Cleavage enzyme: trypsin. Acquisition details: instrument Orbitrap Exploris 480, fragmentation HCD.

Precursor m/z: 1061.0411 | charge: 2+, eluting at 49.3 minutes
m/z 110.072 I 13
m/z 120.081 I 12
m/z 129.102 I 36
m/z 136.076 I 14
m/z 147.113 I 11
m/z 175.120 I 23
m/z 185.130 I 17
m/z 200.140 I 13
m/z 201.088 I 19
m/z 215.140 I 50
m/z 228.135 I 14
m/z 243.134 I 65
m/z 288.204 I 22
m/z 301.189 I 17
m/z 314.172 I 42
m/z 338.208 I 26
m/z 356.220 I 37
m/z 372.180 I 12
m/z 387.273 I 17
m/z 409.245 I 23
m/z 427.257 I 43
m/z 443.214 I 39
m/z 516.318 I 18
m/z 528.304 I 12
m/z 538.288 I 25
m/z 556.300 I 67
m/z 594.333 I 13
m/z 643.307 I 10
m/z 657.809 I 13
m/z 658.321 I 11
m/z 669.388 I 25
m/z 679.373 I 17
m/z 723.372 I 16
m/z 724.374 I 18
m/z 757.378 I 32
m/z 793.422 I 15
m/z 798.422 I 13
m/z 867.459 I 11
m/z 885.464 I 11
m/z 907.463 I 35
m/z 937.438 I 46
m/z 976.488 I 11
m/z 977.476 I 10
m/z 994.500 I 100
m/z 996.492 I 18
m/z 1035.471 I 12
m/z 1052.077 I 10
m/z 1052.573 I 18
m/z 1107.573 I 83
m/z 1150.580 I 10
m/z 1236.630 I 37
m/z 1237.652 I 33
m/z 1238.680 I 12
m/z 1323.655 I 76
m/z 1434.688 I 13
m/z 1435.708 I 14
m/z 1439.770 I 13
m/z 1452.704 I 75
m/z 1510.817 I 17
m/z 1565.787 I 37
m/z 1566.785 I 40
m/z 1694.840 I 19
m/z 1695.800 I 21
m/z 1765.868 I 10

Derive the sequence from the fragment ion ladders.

From precursor m/z 1061.0411 and charge 2+, the neutral mass comes to 2120.068 Da.

y series, C-terminal residue first, counted from water plus a proton (19.018):
y1 175.120: +156.102 = R
y2 288.204: +113.084 = L/I
y3 387.273: +99.069 = V
y4 516.318: +129.045 = E
y5 679.373: +163.055 = Y
y6 793.422: +114.049 = N
y7 907.463: +114.041 = N
y8 994.500: +87.037 = S
y9 1107.573: +113.073 = L/I
y10 1236.630: +129.057 = E
y11 1323.655: +87.025 = S
y12 1452.704: +129.049 = E
y13 1565.787: +113.083 = L/I
y14 1694.840: +129.053 = E
y15 1765.868: +71.028 = A
Last y -> MH+ (whole peptide): 355.21 = a stretch that the mass alone does not identify

b series | from N-terminus | start H+ (1.007):
b2 243.134: +242.127 = a gap consistent with E + L/I, or K + N
b3 356.220: +113.086 = L/I
b4 427.257: +71.037 = A
b5 556.300: +129.043 = E
b6 669.388: +113.088 = L/I
b7 798.422: +129.034 = E
b8 885.464: +87.042 = S

Putting the steps together: [242.127 Da]LAELESELSNNYEVLR. This is not a full sequence. Leu and Ile weigh the same, so both are written L.

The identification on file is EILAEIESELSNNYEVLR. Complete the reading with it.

EI weighs 242.127, for the gap of 242.127.
Peptide mass: 2120.064 Da (calculated).

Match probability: 99%
Annotated peaks:
994.500  y8
1107.573  y9
1323.655  y11
1452.704  y12
556.300  b5
243.134  b2
215.140  a2
427.257  b4
314.172  LAE internal
1566.785  y13 isotope
443.214  AEIE internal
356.220  b3
1236.630  y10
1565.787  y13
907.463  y7
338.208  b3-H2O
669.388  b6
538.288  b5-H2O
409.245  b4-H2O
175.120  y1
288.204  y2
1694.840  y14
201.088  AE internal
516.318  y4
996.492  b9-H2O
387.273  y3
679.373  y5
185.130  LA internal
793.422  y6
136.076  Y immonium
1434.688  y12-H2O
798.422  b7
372.180  EIE internal
528.304  a5
867.459  b8-H2O
885.464  b8
976.488  y8-H2O
977.476  y8-NH3
1765.868  y15